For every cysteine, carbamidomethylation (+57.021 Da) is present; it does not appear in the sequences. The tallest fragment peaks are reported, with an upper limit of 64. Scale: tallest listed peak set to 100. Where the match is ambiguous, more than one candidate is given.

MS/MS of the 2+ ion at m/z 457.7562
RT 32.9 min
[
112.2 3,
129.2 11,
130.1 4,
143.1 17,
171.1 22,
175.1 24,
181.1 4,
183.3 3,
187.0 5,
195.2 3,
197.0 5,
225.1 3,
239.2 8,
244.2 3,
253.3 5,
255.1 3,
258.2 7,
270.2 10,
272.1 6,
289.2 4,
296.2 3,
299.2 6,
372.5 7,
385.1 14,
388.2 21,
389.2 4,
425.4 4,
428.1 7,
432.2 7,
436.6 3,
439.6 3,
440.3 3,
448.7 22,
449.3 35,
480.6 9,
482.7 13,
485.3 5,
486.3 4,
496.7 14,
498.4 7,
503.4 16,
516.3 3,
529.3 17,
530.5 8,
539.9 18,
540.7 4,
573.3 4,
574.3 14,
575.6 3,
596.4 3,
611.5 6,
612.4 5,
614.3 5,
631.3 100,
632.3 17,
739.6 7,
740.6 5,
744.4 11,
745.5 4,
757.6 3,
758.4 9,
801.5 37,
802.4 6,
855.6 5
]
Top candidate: IGIGADVNR
P(correct): 99%
Share of listed intensity explained: 51% | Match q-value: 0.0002 | Order not fixed by the main ion series: none
Annotation: 143.1 -> a_2; 171.1 -> b_2; 175.1 -> y_1; 272.1 -> y_2-NH3; 289.2 -> y_2; 388.2 -> y_3; 389.2 -> y_3 isotope; 448.7 -> prec-H2O 2+; 485.3 -> y_4-H2O; 503.4 -> y_4; 574.3 -> y_5; 614.3 -> y_6-NH3; 631.3 -> y_6; 632.3 -> y_6 isotope; 744.4 -> y_7; 745.5 -> y_7 isotope; 801.5 -> y_8; 802.4 -> y_8 isotope

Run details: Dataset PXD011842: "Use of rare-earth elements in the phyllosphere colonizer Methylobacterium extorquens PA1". The sample under study is from Methylorubrum extorquens PA1. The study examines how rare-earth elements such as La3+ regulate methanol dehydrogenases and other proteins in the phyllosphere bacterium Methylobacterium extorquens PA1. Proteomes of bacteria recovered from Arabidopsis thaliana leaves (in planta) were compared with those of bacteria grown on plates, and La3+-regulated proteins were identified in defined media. Sample conditions: strain: PA1; material: bacterial cells; setting: in planta (Arabidopsis thaliana phyllosphere). The protein sample was treated with trypsin for digestion. Recorded with HCD fragmentation (instrument: Orbitrap Fusion). MS2 resolution: low (0.5 m/z tolerance).